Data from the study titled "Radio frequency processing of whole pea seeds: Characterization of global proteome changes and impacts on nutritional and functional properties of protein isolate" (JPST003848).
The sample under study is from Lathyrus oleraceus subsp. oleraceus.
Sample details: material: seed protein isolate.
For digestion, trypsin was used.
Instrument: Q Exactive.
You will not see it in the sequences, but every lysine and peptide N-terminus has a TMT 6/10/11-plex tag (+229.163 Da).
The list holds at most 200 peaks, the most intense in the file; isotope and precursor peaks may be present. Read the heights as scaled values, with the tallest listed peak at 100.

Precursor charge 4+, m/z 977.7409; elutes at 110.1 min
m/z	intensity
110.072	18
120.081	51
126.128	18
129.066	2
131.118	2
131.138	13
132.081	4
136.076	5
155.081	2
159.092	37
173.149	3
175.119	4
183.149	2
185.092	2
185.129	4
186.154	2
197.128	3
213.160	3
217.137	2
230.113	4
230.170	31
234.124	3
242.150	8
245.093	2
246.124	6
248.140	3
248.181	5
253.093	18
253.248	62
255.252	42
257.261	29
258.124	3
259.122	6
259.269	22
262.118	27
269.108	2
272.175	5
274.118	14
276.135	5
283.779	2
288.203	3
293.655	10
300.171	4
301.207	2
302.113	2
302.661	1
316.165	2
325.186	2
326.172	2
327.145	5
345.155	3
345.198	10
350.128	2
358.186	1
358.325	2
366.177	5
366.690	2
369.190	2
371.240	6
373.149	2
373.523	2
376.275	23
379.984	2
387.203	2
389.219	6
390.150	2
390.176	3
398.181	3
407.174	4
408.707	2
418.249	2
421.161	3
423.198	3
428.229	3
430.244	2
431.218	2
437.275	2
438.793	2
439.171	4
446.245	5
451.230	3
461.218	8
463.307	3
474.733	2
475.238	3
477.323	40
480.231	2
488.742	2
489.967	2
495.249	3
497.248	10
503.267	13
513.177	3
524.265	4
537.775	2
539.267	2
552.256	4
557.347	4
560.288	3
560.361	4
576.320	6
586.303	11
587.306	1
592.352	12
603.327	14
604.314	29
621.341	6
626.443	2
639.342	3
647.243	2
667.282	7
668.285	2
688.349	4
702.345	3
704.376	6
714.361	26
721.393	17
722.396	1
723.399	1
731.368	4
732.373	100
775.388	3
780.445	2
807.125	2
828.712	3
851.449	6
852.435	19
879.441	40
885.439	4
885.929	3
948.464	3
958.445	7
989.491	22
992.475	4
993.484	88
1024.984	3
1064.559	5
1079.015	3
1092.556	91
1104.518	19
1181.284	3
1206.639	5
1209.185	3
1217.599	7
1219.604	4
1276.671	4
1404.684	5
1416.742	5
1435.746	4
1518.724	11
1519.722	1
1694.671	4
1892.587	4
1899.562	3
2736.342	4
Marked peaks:
b5: 732.37
b8: 1092.56
b7: 993.48
imm. F: 120.08
y2: 477.32
b6: 879.44
imm. W: 159.09
cleaved tag: 230.17
b4: 604.31
int FN: 262.12
b5-H2O: 714.36
y1: 376.28
y6: 989.49
y5: 852.44
y7: 1104.52
reporter: 126.13
imm. H: 110.07
int HD: 253.09
y4: 721.39
int SW: 274.12
b3: 503.27
reporter: 131.14
y3: 592.35
b4-H2O: 586.30
b1: 345.20
int IQ: 242.15
y8: 1217.60
a6: 851.45
a5: 704.38
int SW-CO: 246.12
int IQF: 389.22
a4: 576.32
int QF: 276.14
a8: 1064.56
int IHD: 366.18
b2: 446.25
int ASW-H2O: 327.15
b12-H2O: 1416.74
int WI-CO: 272.18
int IA: 185.13
int HDW: 439.17
b10: 1276.67
int IHDW: 552.26
int TQ: 230.11
int QFM: 407.17
int WI: 300.17
int ASW: 345.16
int VI: 213.16
int QF-CO: 248.14
int WIQ: 428.23
y15-H2O++: 1079.02
int FN-CO: 234.12
int DHME: 513.18
int QFN: 390.18
y6++: 495.25
y9++: 702.35
a2: 418.25
int SWI: 387.20
int HM: 269.11
int SWI-H2O: 369.19
int DW: 302.11
y4 isotope: 722.40
y4 2nd isotope: 723.40
b4-H2O isotope: 587.31
Likeliest peptide: DTGTQFNVIAASWIQFMIHDWIDHMEDTK - 0.99
Modified residues: only the fixed ones; Calculated mass: 3906.9115 Da; Mass error: +5.9 ppm; Explained intensity: 68%; Protein match: Alpha-dioxygenase PIOX (alphaDOX1, Q5GQ66); Organism: Pisum sativum; Precursor neutral mass: 3906.934 Da; Order taken from the database: I9-A10, A11-D20